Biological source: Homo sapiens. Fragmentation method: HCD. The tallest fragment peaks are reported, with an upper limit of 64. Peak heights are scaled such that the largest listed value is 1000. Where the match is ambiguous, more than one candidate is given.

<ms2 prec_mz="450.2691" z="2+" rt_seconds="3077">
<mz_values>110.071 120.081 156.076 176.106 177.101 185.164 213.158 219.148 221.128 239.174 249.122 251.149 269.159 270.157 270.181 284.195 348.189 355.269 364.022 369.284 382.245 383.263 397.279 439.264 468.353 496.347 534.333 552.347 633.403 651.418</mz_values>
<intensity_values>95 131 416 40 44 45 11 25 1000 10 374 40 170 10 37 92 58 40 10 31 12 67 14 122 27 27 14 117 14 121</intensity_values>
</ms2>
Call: TFVLGLLH, almost certain, 99%
Mods: none | Bonds covered: 6 of 7 | From protein: Ubiquitin carboxyl-terminal hydrolase 38 (USP38, Q8NB14) | Protein positions: 83-90 | Taxon: Homo sapiens | Order taken from the database: T1-F2
Fragment assignments:
H immonium 110.071
F immonium 120.081
y(1) 156.076
VL-CO internal 185.164
VL internal 213.158
a(2) 221.128
b(2) 249.122
y(2)-H2O 251.149
y(2) 269.159
VLG internal 270.181
LGL internal 284.195
b(3) 348.189
y(3) 382.245
VLGL internal 383.263
LGLL internal 397.279
y(4) 439.264
y(5) 552.347
y(6) 651.418